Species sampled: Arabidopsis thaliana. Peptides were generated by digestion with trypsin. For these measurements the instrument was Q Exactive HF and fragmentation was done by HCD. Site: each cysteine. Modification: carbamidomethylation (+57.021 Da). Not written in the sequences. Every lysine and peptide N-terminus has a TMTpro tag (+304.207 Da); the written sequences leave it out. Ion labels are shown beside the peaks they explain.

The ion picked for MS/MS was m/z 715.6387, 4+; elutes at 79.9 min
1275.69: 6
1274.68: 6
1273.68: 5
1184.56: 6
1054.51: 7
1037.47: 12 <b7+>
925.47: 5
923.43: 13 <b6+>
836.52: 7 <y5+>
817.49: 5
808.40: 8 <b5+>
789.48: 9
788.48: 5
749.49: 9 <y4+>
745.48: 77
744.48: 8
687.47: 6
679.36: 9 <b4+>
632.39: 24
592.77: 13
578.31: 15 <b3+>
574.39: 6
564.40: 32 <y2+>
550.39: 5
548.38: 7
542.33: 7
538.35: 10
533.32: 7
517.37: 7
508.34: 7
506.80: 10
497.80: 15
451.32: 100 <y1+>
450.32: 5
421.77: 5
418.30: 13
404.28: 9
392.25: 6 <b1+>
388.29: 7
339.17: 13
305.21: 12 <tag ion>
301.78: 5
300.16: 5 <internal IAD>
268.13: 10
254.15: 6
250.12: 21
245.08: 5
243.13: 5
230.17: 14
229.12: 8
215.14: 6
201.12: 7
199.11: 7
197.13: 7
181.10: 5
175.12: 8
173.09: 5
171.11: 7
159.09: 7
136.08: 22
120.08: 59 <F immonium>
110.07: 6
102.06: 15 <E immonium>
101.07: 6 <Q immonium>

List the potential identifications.
SGETEDNFIADLSVGLASGQIK, firm

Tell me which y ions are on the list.
y1, y2, y4 and y5.